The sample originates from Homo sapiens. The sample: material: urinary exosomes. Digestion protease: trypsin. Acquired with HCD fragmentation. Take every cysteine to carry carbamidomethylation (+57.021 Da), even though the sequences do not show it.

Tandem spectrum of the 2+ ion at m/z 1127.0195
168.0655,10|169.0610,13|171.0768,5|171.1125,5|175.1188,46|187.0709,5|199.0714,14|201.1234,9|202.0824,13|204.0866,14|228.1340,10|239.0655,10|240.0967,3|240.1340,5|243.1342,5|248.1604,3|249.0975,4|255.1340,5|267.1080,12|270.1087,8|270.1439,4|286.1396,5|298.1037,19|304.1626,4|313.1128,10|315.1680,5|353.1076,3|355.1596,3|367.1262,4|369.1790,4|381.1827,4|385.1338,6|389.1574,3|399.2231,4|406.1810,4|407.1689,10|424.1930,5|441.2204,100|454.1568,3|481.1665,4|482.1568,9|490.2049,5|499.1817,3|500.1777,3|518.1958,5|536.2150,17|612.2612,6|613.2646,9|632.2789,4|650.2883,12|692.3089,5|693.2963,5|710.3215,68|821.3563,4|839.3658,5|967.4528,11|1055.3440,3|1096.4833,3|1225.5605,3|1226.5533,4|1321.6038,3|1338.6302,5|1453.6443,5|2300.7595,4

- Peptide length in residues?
  It has 20 residues.

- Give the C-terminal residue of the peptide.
  Arginine, written R.

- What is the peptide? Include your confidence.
  1. EGESNLGLDLEEKEPGDHER [99%]

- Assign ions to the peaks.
  169.06 [b2-H2O], 171.11 [int(LG)], 175.12 [y1], 187.07 [b2], 202.08 [int(SN)], 228.13 [int(NL)], 243.13 [int(LE)], 249.10 [int(HE-H2O)], 267.11 [int(HE)], 270.11 [int(PGD)], 286.14 [int(GLD)], 298.10 [b3-H2O], 304.16 [y2], 315.17 [int(SNL)], 385.13 [b4-H2O], 399.22 [int(LGLD)], 407.17 [int(PGDH)], 424.19 [y3-NH3], 441.22 [y3], 499.18 [b5-H2O], 612.26 [b6-H2O], 613.26 [y5], 692.31 [y6-H2O], 693.30 [y6-NH3], 710.32 [y6], 821.36 [y7-H2O], 839.37 [y7], 967.45 [y8], 1096.48 [y9], 1225.56 [y10], 1226.55 [y10 13C], 1321.60 [y11-NH3], 1338.63 [y11], 1453.64 [y12]

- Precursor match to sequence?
  Using the theoretical m/z of 1127.0169, one obtains an error of +2.3 ppm.

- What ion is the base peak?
  Ion: y3. m/z: 441.2204. Corresponds to the last 3 residues (HER), charge 1+.